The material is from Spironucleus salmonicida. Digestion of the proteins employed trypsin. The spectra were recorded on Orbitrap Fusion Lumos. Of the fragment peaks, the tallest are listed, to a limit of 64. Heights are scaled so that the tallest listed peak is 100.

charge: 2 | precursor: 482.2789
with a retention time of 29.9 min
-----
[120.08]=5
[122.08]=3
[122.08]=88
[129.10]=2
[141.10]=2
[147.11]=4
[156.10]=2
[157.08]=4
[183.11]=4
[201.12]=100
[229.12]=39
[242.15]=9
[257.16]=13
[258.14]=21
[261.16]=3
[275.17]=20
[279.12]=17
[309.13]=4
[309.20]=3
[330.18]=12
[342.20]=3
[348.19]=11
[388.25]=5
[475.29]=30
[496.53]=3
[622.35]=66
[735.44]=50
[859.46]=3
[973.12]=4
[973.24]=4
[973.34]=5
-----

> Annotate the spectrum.
147.11 = y1 +K, 275.17 = y2 +Q, 388.25 = y3 +I, 475.29 = y4 +S, 622.35 = y5 +F, 735.44 = y6 +L, 229.12 = b2 +DL, 342.20 = b3 +L, 129.10 = y1-H2O, 257.16 = y2-H2O, 258.14 = y2-NH3, 201.12 = a2, 242.15 = internal IQ, 261.16 = internal LF, 330.18 = internal LFS-H2O, 348.19 = internal LFS, 120.08 = immonium F

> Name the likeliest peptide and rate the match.
DLLFSIQK
Reliability: 0.99
Runners-up: nothing close

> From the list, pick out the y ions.
y1, y2, y3, y4, y5 and y6.

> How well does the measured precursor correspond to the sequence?
The calculated value is m/z 482.2791, and the resulting error is -0.5 ppm.

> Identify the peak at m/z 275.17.
Peak m/z 275.17 -> y2: the last 2 residues (QK), charge 1+.

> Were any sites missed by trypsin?
No, none.